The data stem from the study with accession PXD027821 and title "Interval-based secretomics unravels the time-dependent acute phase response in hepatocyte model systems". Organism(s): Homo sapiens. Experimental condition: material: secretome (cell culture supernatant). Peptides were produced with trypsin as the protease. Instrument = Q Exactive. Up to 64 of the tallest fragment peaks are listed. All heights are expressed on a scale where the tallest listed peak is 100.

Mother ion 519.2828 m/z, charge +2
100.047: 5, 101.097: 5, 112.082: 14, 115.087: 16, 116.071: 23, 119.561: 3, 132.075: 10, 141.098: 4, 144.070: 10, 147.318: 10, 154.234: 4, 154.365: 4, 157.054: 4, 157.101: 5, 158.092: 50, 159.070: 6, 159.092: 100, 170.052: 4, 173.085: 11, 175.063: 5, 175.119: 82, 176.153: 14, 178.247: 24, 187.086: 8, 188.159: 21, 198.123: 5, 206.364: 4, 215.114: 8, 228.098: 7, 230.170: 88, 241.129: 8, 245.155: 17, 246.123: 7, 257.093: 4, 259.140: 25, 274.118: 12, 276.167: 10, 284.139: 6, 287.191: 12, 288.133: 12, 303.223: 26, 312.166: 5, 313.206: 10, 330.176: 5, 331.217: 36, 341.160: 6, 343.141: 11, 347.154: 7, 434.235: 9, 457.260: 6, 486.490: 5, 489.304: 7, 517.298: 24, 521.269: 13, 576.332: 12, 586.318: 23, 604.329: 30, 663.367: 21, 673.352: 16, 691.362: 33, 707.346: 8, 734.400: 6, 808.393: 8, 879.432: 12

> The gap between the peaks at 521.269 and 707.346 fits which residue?
The gap is 186.077, which matches tryptophan (W), residue mass 186.079.

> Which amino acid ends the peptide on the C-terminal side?
Arginine, written R.

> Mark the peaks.
175.119 is y1 +R, 276.167 is y2 +T, 434.235 is y4 +SA, 521.269 is y5 +S, 707.346 is y6 +W, 331.217 is b1 +[TMT6plex]-T, 517.298 is b2 +W, 604.329 is b3 +S, 691.362 is b4 +S, 158.092 is y1-NH3, 259.140 is y2-NH3, 330.176 is y3-NH3, 586.318 is b3-H2O, 673.352 is b4-H2O, 303.223 is a1, 489.304 is a2, 576.332 is a3, 663.367 is a4, 246.123 is int. WS-CO, 274.118 is int. WS, 347.154 is int. SSAT, 159.092 is W immonium, 230.170 is tag ion

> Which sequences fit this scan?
{"[TMT6plex]-TWSSATR": "confident"}

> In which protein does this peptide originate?
Reelin (RELN, P78509), residues 1002 to 1008.